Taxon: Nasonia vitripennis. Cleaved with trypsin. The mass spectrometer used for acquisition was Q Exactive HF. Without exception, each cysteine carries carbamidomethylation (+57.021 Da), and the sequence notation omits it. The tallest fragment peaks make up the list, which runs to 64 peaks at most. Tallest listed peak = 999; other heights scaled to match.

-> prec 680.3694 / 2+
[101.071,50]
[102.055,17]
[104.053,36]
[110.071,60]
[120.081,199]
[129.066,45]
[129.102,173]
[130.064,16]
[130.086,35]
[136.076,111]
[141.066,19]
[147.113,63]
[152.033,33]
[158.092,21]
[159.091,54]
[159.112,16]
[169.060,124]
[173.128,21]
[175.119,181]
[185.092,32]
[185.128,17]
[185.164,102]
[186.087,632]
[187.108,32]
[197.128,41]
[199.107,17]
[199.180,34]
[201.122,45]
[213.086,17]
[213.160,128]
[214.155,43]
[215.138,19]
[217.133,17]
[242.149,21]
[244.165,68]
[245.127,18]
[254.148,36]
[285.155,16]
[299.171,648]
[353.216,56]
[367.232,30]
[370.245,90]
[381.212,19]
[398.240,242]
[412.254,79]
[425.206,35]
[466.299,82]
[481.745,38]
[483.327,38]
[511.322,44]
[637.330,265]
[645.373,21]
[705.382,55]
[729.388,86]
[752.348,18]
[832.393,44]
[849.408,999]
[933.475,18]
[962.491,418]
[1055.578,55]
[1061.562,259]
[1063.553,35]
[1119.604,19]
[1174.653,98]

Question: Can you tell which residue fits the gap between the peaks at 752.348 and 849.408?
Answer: The residue mass of proline (P) is 97.053, which matches the gap of 97.060.

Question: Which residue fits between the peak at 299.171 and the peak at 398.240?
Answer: The separation is 99.069, consistent with valine (V) at residue mass 99.068.

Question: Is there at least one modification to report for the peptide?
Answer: Negative.

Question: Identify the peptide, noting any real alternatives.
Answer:
* GQLVIPDSFIDR (99%)

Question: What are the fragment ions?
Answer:
y(1): 175.119
y(5): 637.330
y(6): 752.348
y(7): 849.408
y(7)²⁺: 425.206
y(8): 962.491
y(8)²⁺: 481.745
y(9): 1061.562
y(10): 1174.653
b(2): 186.087
b(3): 299.171
b(4): 398.240
b(5): 511.322
b(2)-NH3: 169.060
b(4)-NH3: 381.212
a(2): 158.092
a(4): 370.245
a(5): 483.327
int. PD-CO: 185.092
int. LV-CO: 185.164
int. PD: 213.086
int. LV: 213.160
int. QL-CO: 214.155
int. QL: 242.149
Imm-Q: 101.071
Imm-F: 120.081